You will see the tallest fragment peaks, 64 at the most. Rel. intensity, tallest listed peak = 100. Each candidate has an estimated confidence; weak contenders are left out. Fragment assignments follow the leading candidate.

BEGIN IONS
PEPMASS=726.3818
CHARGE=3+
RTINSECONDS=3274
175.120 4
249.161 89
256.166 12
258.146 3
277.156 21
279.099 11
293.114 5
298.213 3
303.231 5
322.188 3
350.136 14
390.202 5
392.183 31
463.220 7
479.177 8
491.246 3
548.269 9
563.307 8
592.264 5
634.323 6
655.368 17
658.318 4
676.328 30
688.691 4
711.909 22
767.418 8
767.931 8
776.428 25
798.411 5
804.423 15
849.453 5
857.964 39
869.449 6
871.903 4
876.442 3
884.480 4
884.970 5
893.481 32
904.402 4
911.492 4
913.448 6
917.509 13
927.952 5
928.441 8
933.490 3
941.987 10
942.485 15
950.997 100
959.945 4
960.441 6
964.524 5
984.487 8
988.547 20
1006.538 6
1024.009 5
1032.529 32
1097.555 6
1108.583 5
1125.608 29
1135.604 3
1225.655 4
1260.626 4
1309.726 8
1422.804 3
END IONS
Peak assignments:
390.20	y3 +NEK
491.25	y4 +T
548.27	y5 +G
676.33	y7 +GA
804.42	y8 +K
917.51	y9 +L
988.55	y10 +A
1125.61	y11 +H
563.31	y11^2
1309.73	y12 +K(prop)
655.37	y12^2
1422.80	y13 +L
711.91	y13^2
776.43	y14^2 +E
857.96	y15^2 +Y
893.48	y16^2 +A
951.00	y17^2 +D
1032.53	y18^2 +Y
688.69	y18^3
277.16	b2 +LY
392.18	b3 +D
463.22	b4 +A
1260.63	b10
258.15	y2-H2O
658.32	y7-H2O
1108.58	y11-NH3
767.42	y14-H2O^2
849.45	y15-NH3^2
884.48	y16-H2O^2
884.97	y16-NH3^2
941.99	y17-H2O^2
1024.01	y18-NH3^2
942.49	b17-H2O^2
249.16	a2
279.10	int. YD
293.11	int. YE
298.21	int. LK(prop)
322.19	int. K(prop)H
350.14	int. YDA
479.18	int. DAYE
Top hit: LYDAYELK(prop)HALKGAGTNEK (probable)
Calculated monoisotopic mass: 2176.1164 Da; Error: +3.3 ppm; Bonds covered: 15 of 18; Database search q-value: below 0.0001; Protein match: Annexin A5 (ANXA5, P08758); Taxon: Homo sapiens; Neutral mass: 2176.124 Da

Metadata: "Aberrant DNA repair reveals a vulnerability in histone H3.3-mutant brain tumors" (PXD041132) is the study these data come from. Sampled organism(s): Homo sapiens. Recorded for this sample: strain: U2OS; material: cells (histone gel bands from total extract). Protein digestion was performed with trypsin. Instrument and fragmentation method: Q Exactive HF, HCD.